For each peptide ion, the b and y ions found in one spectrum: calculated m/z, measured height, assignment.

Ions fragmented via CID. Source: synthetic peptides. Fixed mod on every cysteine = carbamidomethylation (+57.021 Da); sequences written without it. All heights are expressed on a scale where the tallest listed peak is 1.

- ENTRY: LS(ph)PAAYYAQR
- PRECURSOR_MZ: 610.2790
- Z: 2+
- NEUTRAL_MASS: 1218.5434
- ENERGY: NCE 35
"m/z","Int.","Ion"
"175.119","0.06","y1"
"281.090","0.32","b2"
"303.178","0.09","y2"
"374.215","0.21","y3"
"378.142","0.02","b3"
"386.193","0.03","y6^2"
"449.180","0.13","b4"
"470.238","1.00","y8^2"
"520.217","0.14","b5"
"537.278","0.56","y4"
"553.737","0.63","y9^2"
"683.280","0.09","b6"
"700.341","0.93","y5"
"771.378","0.34","y6"
"842.416","0.11","y7"
"846.343","0.02","b7"
"917.380","0.01","b8"
"939.468","0.75","y8"
"1045.439","0.08","b9"
END

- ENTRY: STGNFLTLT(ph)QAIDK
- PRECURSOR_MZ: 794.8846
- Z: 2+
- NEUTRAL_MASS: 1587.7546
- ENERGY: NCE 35
"m/z","Int.","Ion"
"262.140","0.23","y2"
"360.151","0.05","b4"
"375.224","0.14","y3"
"434.712","0.02","y7^2"
"446.261","0.22","y4"
"485.236","0.04","y8^2"
"507.220","0.17","b5"
"574.320","0.14","y5"
"615.312","0.10","y10^2"
"620.304","0.14","b6"
"672.334","0.07","y11^2"
"700.845","1.00","y12^2"
"721.352","0.18","b7"
"751.369","0.22","y13^2"
"755.333","0.68","y6"
"834.436","0.07","b8"
"868.418","0.22","y7"
"969.465","0.86","y8"
"1015.450","0.05","b9"
"1082.549","0.49","y9"
"1143.508","0.04","b10"
"1214.545","0.08","b11"
"1229.618","0.24","y10"
"1327.629","0.11","b12"
"1343.661","0.03","y11"
"1400.682","0.04","y12"
"1442.656","0.13","b13"
END

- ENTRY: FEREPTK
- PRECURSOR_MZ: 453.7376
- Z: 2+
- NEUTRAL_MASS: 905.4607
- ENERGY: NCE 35
"m/z","Int.","Ion"
"147.113","0.21","y1"
"248.160","0.08","y2"
"277.118","0.11","b2"
"281.635","0.03","b4^2"
"315.682","0.32","y5^2"
"330.161","0.04","b5^2"
"345.213","0.61","y3"
"380.203","0.15","y6^2"
"433.219","0.42","b3"
"474.256","0.06","y4"
"562.262","1.00","b4"
"630.357","0.24","y5"
"659.315","0.11","b5"
"759.400","0.12","y6"
"760.362","0.82","b6"
END

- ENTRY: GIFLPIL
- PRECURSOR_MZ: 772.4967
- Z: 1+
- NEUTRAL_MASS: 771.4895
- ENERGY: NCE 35
"m/z","Int.","Ion"
"245.186","0.03","y2"
"318.181","0.19","b3"
"342.239","1.00","y3"
"431.265","0.29","b4"
"455.323","0.12","y4"
"528.318","0.14","b5"
"602.391","0.10","y5"
"641.402","0.64","b6"
END

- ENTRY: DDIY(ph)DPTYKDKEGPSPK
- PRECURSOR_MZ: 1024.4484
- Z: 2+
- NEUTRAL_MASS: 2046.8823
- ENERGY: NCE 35
"m/z","Int.","Ion"
"344.145","0.02","b3"
"485.272","0.05","y5"
"493.269","0.02","y9^2"
"574.801","0.02","y10^2"
"587.175","0.03","b4"
"596.234","0.01","b9^2"
"614.314","0.03","y6"
"625.325","0.01","y11^2"
"673.851","0.11","y12^2"
"702.202","0.08","b5"
"731.365","0.01","y13^2"
"742.409","0.08","y7"
"852.879","0.04","y14^2"
"857.436","0.04","y8"
"900.302","0.13","b7"
"909.422","1.00","y15^2"
"951.396","0.04","b16^2"
"966.935","0.33","y16^2"
"985.531","0.11","y9"
"1063.366","0.03","b8"
"1148.595","0.05","y10"
"1191.461","0.02","b9"
"1306.488","0.04","b10"
"1346.695","0.27","y12"
"1461.722","0.04","y13"
"1563.625","0.02","b12"
"1620.646","0.01","b13"
"1804.731","0.02","b15"
END

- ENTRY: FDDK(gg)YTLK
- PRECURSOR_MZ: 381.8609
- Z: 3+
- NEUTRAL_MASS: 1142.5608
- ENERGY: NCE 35
"m/z","Int.","Ion"
"147.113","0.17","y1"
"181.126","0.04","y3^2"
"260.197","0.19","y2"
"262.658","0.03","y4^2"
"263.103","0.45","b2"
"310.637","0.40","b4^2"
"361.245","1.00","y3"
"392.169","0.12","b5^2"
"441.240","0.83","y6^2"
"442.693","0.31","b6^2"
"499.235","0.58","b7^2"
"524.308","0.39","y4"
"620.267","0.06","b4"
"766.446","0.01","y5"
"783.331","0.02","b5"
"884.378","0.02","b6"
END

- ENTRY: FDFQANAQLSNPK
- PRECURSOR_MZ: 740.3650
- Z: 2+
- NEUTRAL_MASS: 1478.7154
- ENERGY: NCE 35
"m/z","Int.","Ion"
"244.166","0.23","y2"
"263.103","0.05","b2"
"358.208","0.36","y3"
"410.171","0.11","b3"
"445.241","0.46","y4"
"535.783","0.06","y10^2"
"538.230","0.15","b4"
"558.325","0.44","y5"
"609.267","0.75","b5"
"666.831","0.07","y12^2"
"686.383","0.54","y6"
"723.310","0.23","b6"
"757.420","0.44","y7"
"794.347","0.16","b7"
"871.463","0.88","y8"
"922.405","0.14","b8"
"942.500","1.00","y9"
"1035.489","0.23","b9"
"1070.559","0.25","y10"
"1122.521","0.24","b10"
"1217.627","0.05","y11"
"1236.564","0.33","b11"
"1332.654","0.01","y12"
"1333.617","0.01","b12"
END

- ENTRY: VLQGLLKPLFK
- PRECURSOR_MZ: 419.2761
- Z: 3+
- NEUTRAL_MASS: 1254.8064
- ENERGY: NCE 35
"m/z","Int.","Ion"
"213.160","0.14","b2"
"252.663","0.02","y4^2"
"341.218","0.02","b3"
"376.755","0.03","b7^2"
"458.305","0.11","y8^2"
"504.318","0.11","y4"
"522.334","1.00","y9^2"
"578.876","0.81","y10^2"
"624.408","0.03","b6"
END

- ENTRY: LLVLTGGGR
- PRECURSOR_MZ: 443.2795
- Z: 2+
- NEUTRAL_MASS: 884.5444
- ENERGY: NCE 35
"m/z","Int.","Ion"
"175.119","0.01","y1"
"227.175","0.53","b2"
"232.140","0.02","y2"
"289.162","0.07","y3"
"326.244","0.41","b3"
"330.195","0.07","y7^2"
"346.183","0.42","y4"
"386.737","0.02","y8^2"
"540.376","0.27","b5"
"560.315","0.51","y6"
"597.397","0.04","b6"
"654.419","0.01","b7"
"659.383","1.00","y7"
"772.468","0.02","y8"
END

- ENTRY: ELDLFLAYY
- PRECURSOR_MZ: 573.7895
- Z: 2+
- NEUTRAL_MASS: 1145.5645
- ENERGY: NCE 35
"m/z","Int.","Ion"
"182.081","0.47","y1"
"243.134","0.31","b2"
"345.145","0.49","y2"
"358.161","0.04","b3"
"416.182","0.51","y3"
"471.245","0.17","b4"
"529.266","0.49","y4"
"618.313","0.26","b5"
"676.334","0.15","y5"
"731.397","0.65","b6"
"789.418","0.04","y6"
"802.435","0.60","b7"
"904.445","0.18","y7"
"965.498","1.00","b8"
END

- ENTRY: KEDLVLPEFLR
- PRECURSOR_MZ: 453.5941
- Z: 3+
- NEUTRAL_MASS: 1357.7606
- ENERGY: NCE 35
"m/z","Int.","Ion"
"293.166","0.02","b5^2"
"331.187","1.00","y5^2"
"349.708","0.30","b6^2"
"387.729","0.13","y6^2"
"398.234","0.02","b7^2"
"435.271","0.05","y3"
"486.256","0.02","b4"
"536.290","0.01","b9^2"
"564.314","0.03","y4"
"585.324","0.45","b5"
"661.367","0.52","y5"
"698.408","0.51","b6"
"774.451","0.02","y6"
END

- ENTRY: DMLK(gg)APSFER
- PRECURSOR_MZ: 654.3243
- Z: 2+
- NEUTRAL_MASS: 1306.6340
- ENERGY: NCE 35
"m/z","Int.","Ion"
"247.075","0.10","b2"
"304.162","0.04","y2"
"360.159","0.11","b3"
"451.230","0.02","y3"
"474.749","0.21","y7^2"
"502.747","0.49","b8^2"
"531.291","0.50","y8^2"
"538.262","0.03","y4"
"567.268","0.02","b9^2"
"596.811","0.72","y9^2"
"602.297","0.83","b4"
"635.315","0.75","y5"
"673.334","0.24","b5"
"706.352","1.00","y6"
"770.387","0.03","b6"
"948.490","0.23","y7"
"1004.487","0.03","b8"
"1061.574","0.03","y8"
"1133.530","0.02","b9"
END

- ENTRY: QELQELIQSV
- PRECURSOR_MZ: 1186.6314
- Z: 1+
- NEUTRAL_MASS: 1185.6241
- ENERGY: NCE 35
"m/z","Int.","Ion"
"371.193","0.17","b3"
"446.261","0.01","y4"
"499.251","0.06","b4"
"559.345","0.04","y5"
"628.294","0.10","b5"
"688.388","0.07","y6"
"741.378","0.39","b6"
"816.446","0.06","y7"
"854.462","1.00","b7"
"929.530","0.10","y8"
"982.520","0.74","b8"
"1069.552","0.89","b9"
END

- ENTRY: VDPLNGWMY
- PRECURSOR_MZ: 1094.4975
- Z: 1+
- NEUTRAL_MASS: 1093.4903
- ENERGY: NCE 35
"m/z","Int.","Ion"
"539.282","0.04","b5"
"596.304","0.04","b6"
"670.265","0.03","y5"
"782.383","0.74","b7"
"783.349","0.03","y6"
"880.402","0.76","y7"
"913.424","1.00","b8"
END